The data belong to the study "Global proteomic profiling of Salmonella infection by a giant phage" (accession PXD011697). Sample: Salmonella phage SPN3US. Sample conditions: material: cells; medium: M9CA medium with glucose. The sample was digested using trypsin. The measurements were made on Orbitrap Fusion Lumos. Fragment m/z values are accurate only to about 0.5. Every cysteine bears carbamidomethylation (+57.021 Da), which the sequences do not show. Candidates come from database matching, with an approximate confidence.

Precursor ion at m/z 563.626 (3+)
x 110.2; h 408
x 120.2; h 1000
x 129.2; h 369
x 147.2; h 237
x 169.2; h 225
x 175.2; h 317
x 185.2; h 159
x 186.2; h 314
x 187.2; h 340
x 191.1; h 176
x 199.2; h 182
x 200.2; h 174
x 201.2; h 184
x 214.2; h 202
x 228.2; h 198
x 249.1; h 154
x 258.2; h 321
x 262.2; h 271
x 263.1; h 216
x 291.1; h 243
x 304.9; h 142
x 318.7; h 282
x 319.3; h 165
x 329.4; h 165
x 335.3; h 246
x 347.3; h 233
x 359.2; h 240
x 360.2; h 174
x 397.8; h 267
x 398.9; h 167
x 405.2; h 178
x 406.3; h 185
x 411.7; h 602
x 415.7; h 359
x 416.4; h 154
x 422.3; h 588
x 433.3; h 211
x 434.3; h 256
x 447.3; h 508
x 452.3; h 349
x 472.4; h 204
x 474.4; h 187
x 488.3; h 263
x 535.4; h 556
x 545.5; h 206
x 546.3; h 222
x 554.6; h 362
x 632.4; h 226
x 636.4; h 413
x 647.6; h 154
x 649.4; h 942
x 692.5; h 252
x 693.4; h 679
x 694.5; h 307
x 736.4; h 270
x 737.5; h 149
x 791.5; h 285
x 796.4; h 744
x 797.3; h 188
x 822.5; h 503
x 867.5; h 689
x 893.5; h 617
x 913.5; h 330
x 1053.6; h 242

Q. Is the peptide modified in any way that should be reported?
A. No.

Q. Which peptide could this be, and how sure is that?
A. KAHDIAGEAFNLSSTK - secure, 99%

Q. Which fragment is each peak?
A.
- H immonium, 110.2
- F immonium, 120.2
- y1-H2O, 129.2
- y1, 147.2
- b3^2, 169.2
- b6^2, 318.7
- y3, 335.3
- b7^2, 347.3
- y4-NH3, 405.2
- b8^2, 411.7
- y4, 422.3
- y8^2 or b4-H2O, 434.3
- b9^2, 447.3
- b4, 452.3
- y5, 535.4
- y6-NH3, 632.4
- b6, 636.4
- y6, 649.4
- b7, 693.4
- b7 13C, 694.5
- y14-H2O^2, 736.4
- y7, 796.4
- y7 13C, 797.3
- b8, 822.5
- y8, 867.5
- b9, 893.5
- y10, 1053.6